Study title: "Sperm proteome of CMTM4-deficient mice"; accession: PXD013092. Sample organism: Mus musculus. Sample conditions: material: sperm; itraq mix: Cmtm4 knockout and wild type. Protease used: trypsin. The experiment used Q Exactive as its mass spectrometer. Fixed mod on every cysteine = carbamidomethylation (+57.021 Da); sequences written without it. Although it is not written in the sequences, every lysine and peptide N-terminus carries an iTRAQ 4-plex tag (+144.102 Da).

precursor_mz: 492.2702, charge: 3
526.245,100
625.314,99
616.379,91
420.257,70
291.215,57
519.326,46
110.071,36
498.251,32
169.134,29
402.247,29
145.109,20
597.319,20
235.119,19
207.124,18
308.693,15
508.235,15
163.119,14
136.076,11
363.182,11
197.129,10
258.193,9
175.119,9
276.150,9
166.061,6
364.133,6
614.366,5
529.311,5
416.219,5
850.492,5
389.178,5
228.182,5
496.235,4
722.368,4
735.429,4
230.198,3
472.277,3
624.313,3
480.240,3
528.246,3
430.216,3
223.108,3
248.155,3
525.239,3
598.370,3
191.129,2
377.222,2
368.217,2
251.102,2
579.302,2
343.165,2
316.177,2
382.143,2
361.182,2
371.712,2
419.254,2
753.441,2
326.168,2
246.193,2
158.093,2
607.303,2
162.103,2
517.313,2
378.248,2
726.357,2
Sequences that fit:
  MSYVPHPVEK [0.99]
Mods: only the fixed ones | Molecular formula: C62[13C]6H107N15[15N]2O17S | Calculated mass: 1473.7894 Da | Precursor error: -0.4 ppm | Share of listed intensity explained: 86% | Bond coverage: 9 of 9 | Species: Mus musculus
Fragment assignments: 291.215 is y1, 420.257 is y2, 519.326 is y3, 616.379 is y4, 308.693 is y4++, 753.441 is y5, 377.222 is y5++, 850.492 is y6, 276.150 is b1, 363.182 is b2, 526.245 is b3, 625.314 is b4, 722.368 is b5, 430.216 is b6++, 402.247 is y2-H2O, 598.370 is y4-H2O, 735.429 is y5-H2O, 368.217 is y5-H2O++, 508.235 is b3-H2O, 607.303 is b4-H2O, 248.155 is a1, 498.251 is a3, 597.319 is a4, 169.134 is VP-CO internal, 197.129 is VP internal, 207.124 is PH-CO internal, 223.108 is SY-CO internal, 235.119 is PH internal, 251.102 is SY internal, 110.071 is immonium H, 136.076 is immonium Y, 145.109 is tag ion